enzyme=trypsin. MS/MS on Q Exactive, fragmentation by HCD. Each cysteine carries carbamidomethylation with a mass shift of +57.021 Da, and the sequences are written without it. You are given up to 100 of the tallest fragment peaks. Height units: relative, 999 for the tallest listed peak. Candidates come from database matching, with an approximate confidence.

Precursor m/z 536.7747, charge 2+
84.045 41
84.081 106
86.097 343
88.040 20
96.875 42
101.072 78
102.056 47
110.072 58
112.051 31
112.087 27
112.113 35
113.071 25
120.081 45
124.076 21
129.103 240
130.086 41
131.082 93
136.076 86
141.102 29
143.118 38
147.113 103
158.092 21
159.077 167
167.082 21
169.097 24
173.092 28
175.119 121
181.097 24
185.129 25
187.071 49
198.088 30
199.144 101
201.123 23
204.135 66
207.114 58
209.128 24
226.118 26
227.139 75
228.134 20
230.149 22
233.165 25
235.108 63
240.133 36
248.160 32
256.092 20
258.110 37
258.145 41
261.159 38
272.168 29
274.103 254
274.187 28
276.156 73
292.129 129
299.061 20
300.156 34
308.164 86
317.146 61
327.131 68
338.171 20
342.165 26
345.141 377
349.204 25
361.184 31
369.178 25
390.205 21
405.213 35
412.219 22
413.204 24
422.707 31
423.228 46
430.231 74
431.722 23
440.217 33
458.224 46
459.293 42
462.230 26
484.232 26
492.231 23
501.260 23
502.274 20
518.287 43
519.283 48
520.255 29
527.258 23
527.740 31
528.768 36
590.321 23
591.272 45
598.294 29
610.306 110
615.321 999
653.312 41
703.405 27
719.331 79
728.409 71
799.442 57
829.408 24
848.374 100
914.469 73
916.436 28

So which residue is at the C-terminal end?
R, arginine.

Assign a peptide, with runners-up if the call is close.
SADAIPQQSR (secure, 99%)

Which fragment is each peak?
| m/z | ion |
|---|---|
| 175.119 | y1 |
| 615.321 | y5 |
| 308.164 | y5^2 |
| 728.409 | y6 |
| 799.442 | y7 |
| 914.469 | y8 |
| 159.077 | b2 |
| 274.103 | b3 |
| 345.141 | b4 |
| 458.224 | b5 |
| 158.092 | y1-NH3 |
| 598.294 | y5-NH3 |
| 256.092 | b3-H2O |
| 327.131 | b4-H2O |
| 440.217 | b5-H2O |
| 131.082 | a2 |
| 317.146 | a4 |
| 430.231 | a5 |
| 185.129 | AI internal |
| 187.071 | AD internal |
| 226.118 | PQ internal |
| 258.110 | ADA internal |
| 300.156 | DAI internal |
| 84.045 | imm Q-NH3 |
| 86.097 | imm L/I |
| 88.040 | imm D |
| 101.072 | imm Q |
| 112.087 | imm R-NH3 |